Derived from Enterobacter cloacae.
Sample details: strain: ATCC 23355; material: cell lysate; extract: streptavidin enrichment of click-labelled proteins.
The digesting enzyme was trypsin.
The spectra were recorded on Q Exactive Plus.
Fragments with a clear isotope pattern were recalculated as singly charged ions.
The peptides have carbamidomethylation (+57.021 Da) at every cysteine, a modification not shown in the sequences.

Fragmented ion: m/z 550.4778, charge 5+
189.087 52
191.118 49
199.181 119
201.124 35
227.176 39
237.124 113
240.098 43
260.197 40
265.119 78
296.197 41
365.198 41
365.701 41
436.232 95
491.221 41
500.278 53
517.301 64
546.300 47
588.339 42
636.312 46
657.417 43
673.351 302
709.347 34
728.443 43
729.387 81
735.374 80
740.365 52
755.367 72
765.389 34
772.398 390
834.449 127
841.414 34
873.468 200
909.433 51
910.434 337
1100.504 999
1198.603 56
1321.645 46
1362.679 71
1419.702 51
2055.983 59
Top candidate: K(carb)HNLPHNSLNFVFHGGSGSSAQEIK
Probability: 35%
Not ruled out: none close
Observed mass: 2747.353 Da
Peaks accounted for: 260.197 = y2 | 500.278 = y4-NH3 | 517.301 = y4 | 588.339 = y5 | 673.351 = b11^2 | 1198.603 = b10 | 2055.983 = b19-H2O